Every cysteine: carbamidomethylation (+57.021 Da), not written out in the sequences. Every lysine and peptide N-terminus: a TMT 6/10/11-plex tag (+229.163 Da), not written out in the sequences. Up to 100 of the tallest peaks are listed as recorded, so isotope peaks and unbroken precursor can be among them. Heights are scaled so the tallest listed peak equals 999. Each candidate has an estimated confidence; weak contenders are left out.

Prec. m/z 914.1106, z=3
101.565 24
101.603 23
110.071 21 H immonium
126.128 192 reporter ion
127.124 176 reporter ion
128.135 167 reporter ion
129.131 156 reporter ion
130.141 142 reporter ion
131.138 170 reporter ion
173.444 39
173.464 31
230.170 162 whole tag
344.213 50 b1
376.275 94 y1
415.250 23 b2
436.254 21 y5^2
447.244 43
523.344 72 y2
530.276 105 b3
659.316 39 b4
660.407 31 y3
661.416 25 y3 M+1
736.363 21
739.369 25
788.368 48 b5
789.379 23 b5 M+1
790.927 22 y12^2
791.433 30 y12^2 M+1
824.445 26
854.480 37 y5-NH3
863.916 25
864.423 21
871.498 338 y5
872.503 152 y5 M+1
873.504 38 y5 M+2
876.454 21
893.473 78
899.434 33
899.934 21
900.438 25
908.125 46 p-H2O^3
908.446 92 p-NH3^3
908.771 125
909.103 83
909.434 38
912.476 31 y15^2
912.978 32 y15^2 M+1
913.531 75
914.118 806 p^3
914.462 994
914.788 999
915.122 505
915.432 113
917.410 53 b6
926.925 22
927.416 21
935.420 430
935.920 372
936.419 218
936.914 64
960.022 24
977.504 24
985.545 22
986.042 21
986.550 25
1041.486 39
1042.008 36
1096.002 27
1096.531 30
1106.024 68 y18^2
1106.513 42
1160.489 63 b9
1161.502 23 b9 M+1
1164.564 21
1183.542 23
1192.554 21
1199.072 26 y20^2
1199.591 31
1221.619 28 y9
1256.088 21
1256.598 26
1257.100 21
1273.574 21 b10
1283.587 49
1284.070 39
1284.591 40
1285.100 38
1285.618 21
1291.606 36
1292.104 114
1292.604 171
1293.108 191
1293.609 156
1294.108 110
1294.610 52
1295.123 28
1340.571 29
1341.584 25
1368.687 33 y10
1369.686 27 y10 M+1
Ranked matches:
- NADEEEGGELVFGGVDPNHFK plus a sodium ion in place of a proton (+21.982 Da), site not determined [90%]

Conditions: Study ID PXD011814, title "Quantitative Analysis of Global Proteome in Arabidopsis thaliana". The sample was sourced from Arabidopsis thaliana. Quantitative proteomics of Arabidopsis thaliana seedlings comparing the gr1 mutant with wild type. Samples were TMT 6-plex labelled, pooled and fractionated by high pH reverse-phase HPLC, so each run is one fraction of the mixed sample. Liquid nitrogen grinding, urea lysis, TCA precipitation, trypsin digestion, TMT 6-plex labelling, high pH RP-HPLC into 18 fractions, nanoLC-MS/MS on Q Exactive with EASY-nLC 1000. Sample conditions: material: seedling. Protein digestion was performed with trypsin. Data were collected with HCD fragmentation on Q Exactive.